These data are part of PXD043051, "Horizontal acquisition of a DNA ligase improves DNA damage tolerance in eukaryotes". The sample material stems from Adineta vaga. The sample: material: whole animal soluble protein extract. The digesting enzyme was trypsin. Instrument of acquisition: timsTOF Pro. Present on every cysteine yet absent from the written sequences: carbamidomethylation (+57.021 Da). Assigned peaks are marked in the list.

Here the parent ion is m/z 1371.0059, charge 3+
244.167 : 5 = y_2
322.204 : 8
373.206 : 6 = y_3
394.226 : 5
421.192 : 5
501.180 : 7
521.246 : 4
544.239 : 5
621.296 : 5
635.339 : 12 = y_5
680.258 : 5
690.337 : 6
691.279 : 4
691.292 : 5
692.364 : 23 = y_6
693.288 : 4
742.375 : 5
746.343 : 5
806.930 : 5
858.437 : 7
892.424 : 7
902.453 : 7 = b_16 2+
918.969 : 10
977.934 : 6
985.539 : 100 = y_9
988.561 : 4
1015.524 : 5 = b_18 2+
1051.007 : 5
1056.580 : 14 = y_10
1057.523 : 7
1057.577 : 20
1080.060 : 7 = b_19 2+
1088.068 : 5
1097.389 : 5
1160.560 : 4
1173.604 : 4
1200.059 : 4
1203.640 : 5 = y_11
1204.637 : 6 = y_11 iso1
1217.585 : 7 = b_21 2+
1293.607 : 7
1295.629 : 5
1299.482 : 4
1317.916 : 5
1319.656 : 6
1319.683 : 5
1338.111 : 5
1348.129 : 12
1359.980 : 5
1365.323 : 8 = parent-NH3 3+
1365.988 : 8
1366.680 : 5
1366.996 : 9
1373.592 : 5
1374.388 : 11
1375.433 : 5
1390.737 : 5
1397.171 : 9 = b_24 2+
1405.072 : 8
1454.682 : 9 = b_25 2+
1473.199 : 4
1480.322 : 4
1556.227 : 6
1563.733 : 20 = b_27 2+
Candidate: N[+0.9840]YELCVLELKPADAVSIIECDMEVDFAPPVGYVEPK - 0.25; alternatively NYELCVLELKPADAVSIIECDMEVDFAPPVGYVEPK as its M+1 isotope - 0.15
Deamidation and a 13C precursor both add about 1 Da.
Observed mass: 4109.996 Da